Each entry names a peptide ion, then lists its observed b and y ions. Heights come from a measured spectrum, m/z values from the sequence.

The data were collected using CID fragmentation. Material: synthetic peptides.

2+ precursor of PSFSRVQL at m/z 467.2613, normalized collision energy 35
[
  185.092: 0.220 "b2"
  260.160: 0.040 "y2"
  332.160: 0.030 "b3"
  337.685: 0.030 "b6²⁺"
  359.229: 0.030 "y3"
  375.219: 0.030 "y6²⁺"
  401.714: 1.000 "b7²⁺"
  419.193: 0.050 "b4"
  515.330: 0.070 "y4"
  575.294: 0.150 "b5"
  602.362: 0.310 "y5"
  674.362: 0.180 "b6"
  749.430: 0.730 "y6"
  802.421: 0.100 "b7"
  836.462: 0.430 "y7"
]

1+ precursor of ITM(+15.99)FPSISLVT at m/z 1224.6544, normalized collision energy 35
[
  693.328: 0.020 "b6"
  716.419: 0.130 "y7"
  806.412: 0.160 "b7"
  863.487: 0.120 "y8"
  893.444: 0.090 "b8"
  1006.528: 0.270 "b9"
  1010.523: 0.040 "y9"
  1105.596: 1.000 "b10"
  1111.570: 0.020 "y10"
]

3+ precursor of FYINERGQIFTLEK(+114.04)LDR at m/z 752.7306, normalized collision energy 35
[
  290.146: 0.230 "y2"
  311.139: 0.260 "b2"
  323.188: 0.030 "y4²⁺"
  387.709: 0.040 "y5²⁺"
  403.230: 0.340 "y3"
  412.208: 0.020 "b6²⁺"
  424.223: 0.060 "b3"
  440.719: 0.040 "b7²⁺"
  444.251: 0.180 "y6²⁺"
  494.775: 0.230 "y7²⁺"
  504.749: 0.260 "b8²⁺"
  538.266: 0.120 "b4"
  561.291: 0.180 "b9²⁺"
  568.309: 0.380 "y8²⁺"
  624.851: 0.160 "y9²⁺"
  634.825: 0.160 "b10²⁺"
  645.368: 0.740 "y4"
  667.309: 0.140 "b5"
  685.349: 0.350 "b11²⁺"
  688.880: 0.160 "y10²⁺"
  717.391: 0.280 "y11²⁺"
  741.891: 0.250 "b12²⁺"
  774.410: 0.970 "y5"
  795.442: 0.160 "y12²⁺"
  806.412: 0.220 "b13²⁺"
  823.410: 0.070 "b6"
  859.963: 0.120 "y13²⁺"
  880.431: 0.090 "b7"
  887.495: 0.550 "y6"
  916.984: 1.000 "y14²⁺"
  927.481: 0.280 "b14²⁺"
  973.526: 0.910 "y15²⁺"
  984.023: 0.280 "b15²⁺"
  988.542: 0.770 "y7"
  1008.490: 0.350 "b8"
  1041.536: 0.620 "b16²⁺"
  1055.058: 0.270 "y16²⁺"
  1121.574: 0.450 "b9"
  1135.611: 0.350 "y8"
  1248.695: 0.050 "y9"
  1268.642: 0.210 "b10"
  1369.690: 0.080 "b11"
  1376.753: 0.010 "y10"
  1482.774: 0.080 "b12"
  1611.817: 0.070 "b13"
]

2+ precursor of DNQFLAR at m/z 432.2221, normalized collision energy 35
[
  175.119: 0.170 "y1"
  230.077: 0.300 "b2"
  246.156: 0.620 "y2"
  317.687: 0.190 "y5²⁺"
  358.136: 0.330 "b3"
  359.240: 0.630 "y3"
  374.709: 0.060 "y6²⁺"
  505.204: 0.240 "b4"
  506.309: 1.000 "y4"
  618.288: 0.280 "b5"
  634.367: 0.600 "y5"
  689.325: 0.140 "b6"
]